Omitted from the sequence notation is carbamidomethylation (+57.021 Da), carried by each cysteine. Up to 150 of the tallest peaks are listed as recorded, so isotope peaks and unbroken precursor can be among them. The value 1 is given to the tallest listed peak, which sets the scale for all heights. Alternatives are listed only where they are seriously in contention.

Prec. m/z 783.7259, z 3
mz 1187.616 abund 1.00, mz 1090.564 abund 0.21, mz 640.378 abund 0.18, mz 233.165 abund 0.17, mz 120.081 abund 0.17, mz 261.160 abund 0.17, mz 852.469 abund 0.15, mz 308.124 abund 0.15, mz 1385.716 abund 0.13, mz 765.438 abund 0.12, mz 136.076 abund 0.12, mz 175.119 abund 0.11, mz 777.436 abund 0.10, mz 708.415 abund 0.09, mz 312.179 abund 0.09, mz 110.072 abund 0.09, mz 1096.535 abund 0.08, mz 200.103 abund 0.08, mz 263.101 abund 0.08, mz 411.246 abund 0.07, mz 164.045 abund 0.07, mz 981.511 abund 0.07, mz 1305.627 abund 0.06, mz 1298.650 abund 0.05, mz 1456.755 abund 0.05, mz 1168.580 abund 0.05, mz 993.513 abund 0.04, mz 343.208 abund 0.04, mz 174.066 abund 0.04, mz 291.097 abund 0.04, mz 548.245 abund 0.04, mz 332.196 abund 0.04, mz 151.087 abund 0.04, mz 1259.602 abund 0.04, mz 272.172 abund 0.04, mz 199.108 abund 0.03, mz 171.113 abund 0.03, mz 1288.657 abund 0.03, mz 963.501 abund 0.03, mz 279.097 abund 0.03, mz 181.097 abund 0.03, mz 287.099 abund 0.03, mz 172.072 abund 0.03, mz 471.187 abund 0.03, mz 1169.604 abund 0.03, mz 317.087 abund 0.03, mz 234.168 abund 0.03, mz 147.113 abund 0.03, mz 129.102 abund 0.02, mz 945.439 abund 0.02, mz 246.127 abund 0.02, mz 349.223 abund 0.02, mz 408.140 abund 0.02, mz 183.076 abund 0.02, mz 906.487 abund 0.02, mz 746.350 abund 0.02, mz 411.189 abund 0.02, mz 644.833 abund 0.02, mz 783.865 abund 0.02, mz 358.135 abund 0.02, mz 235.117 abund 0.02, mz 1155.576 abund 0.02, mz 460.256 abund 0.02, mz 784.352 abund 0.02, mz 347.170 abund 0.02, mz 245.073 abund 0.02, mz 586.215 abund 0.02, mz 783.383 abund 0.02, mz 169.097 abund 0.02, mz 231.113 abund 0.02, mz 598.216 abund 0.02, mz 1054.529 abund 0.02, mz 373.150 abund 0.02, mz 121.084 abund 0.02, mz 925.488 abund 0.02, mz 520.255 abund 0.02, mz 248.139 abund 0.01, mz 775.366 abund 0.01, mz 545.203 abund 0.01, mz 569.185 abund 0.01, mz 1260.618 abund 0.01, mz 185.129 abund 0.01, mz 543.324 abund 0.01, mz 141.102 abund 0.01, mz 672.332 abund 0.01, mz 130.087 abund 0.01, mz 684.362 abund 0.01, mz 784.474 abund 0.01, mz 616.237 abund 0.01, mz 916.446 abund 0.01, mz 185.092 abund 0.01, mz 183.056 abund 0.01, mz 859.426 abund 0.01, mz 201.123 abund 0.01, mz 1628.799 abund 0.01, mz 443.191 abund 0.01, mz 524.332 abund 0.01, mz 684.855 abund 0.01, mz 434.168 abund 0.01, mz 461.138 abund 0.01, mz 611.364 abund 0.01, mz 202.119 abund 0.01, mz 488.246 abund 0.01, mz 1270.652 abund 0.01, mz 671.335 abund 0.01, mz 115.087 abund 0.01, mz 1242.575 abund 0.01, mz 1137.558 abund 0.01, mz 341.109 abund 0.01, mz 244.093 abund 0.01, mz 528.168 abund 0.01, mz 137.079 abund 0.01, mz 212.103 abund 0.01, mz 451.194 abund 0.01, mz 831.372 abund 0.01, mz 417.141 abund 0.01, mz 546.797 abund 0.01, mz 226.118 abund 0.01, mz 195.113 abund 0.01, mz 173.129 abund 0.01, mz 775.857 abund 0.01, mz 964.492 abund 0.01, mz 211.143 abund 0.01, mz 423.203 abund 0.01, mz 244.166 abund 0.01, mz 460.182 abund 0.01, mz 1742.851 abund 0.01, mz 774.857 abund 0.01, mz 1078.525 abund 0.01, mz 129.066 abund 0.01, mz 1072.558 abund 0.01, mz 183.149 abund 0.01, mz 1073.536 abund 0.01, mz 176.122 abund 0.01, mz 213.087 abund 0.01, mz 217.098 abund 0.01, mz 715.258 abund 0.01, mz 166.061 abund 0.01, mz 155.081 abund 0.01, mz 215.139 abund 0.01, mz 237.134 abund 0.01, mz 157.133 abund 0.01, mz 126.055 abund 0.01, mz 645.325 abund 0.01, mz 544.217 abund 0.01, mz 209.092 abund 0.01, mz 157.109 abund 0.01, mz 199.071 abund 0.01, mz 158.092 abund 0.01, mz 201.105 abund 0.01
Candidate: FLAQFNGDAPTPPSEHPTVAPR (almost certain)
Modified residues: none
Calculated mass: 2348.1549 Da
Mass error: +0.4 ppm
Intensity explained: 61%
Bonds covered: 18 of 21
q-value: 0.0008
Order taken from the database: F1-L2, G7-D8, T18-V19
Peaks accounted for: 1187.616 -> y11; 1090.564 -> y10; 640.378 -> y6; 233.165 -> a2; 120.081 -> Imm-F; 261.160 -> b2; 1385.716 -> y13; 175.119 -> y1; 777.436 -> y7; 312.179 -> y6-NH3++; 110.072 -> Imm-H; 200.103 -> AQ internal; 1456.755 -> y14; 993.513 -> y9; 343.208 -> y3; 548.245 -> PPSEH internal; 332.196 -> b3; 1259.602 -> b12; 272.172 -> y2; 199.108 -> PT internal; 171.113 -> VA internal; 1288.657 -> y12; 181.097 -> PT-H2O internal; 287.099 -> NGD internal; 172.072 -> NG internal; 1169.604 -> y11-H2O; 234.168 -> a2 isotope; 945.439 -> b18-H2O++; 906.487 -> y8; 411.189 -> PPSE internal; 644.833 -> y12++; 358.135 -> NGDA internal; 235.117 -> HP internal; 460.256 -> b4; 347.170 -> AQF internal; 169.097 -> AP internal; 121.084 -> Imm-F isotope; 185.129 -> LA internal; 543.324 -> y5; 141.102 -> AP-CO internal; 684.362 -> y13-H2O++; 185.092 -> PS internal; 201.123 -> TV internal; 1628.799 -> y16; 684.855 -> y13-NH3++; 434.168 -> FNGD internal; 1270.652 -> y12-H2O; 1242.575 -> b12-NH3; 244.093 -> GDA internal; 451.194 -> PSEH internal; 195.113 -> PP internal; 173.129 -> TV-CO internal; 1742.851 -> y17; 1072.558 -> y10-H2O; 1073.536 -> y10-NH3; 176.122 -> y1 isotope; 157.133 -> LA-CO internal; 157.109 -> y1-H2O; 158.092 -> y1-NH3; 201.105 -> AQ internal isotope

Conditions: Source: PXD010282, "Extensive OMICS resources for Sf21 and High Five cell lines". Species listed for the study: Spodoptera frugiperda and Trichoplusia ni. Experimental condition: strain: Sf21; material: cells; extract: tryptic peptides, high pH reversed-phase prefractionated; method: MaxQuant Andromeda peak list, HCD FTMS. Digestion: trypsin. Peaks come from MaxQuant's processed lists, in which most multiply charged fragments are given as 1+.